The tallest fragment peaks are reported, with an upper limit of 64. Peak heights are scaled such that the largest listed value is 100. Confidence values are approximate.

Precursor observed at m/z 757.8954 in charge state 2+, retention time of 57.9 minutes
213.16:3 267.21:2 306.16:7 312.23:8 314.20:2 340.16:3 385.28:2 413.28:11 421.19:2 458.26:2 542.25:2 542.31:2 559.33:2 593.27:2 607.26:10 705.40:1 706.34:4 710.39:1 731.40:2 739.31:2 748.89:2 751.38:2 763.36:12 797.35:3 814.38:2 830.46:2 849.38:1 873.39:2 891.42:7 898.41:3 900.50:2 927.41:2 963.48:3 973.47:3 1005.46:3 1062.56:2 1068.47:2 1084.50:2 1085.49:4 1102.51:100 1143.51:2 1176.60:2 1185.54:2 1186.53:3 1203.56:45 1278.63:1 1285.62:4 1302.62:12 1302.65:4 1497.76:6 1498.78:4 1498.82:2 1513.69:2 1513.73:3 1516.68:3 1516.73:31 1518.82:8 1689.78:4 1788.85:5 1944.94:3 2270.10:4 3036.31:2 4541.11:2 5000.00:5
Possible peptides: {"VIVTPNQGVWDMR": 0.99}
Elemental formula: C67H107N19O19S
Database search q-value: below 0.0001
Residues the ladder does not order: V1-I2, M12-R13
Peak assignments: 213.16 is b2; 306.16 is y2; 312.23 is b3; 340.16 is internal PNQ; 385.28 is a4; 413.28 is b4; 421.19 is y3; 607.26 is y4; 706.34 is y5; 748.89 is prec-H2O 2+; 763.36 is y6; 891.42 is y7; 1005.46 is y8; 1084.50 is y9-H2O; 1085.49 is y9-NH3; 1102.51 is y9; 1185.54 is y10-H2O; 1186.53 is y10-NH3; 1203.56 is y10; 1302.62 is y11

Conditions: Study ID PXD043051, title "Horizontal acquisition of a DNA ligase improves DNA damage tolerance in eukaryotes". The sample comes from Adineta vaga. Sample conditions: material: whole animal soluble protein extract. Protease used: trypsin. The spectra were recorded on timsTOF Pro.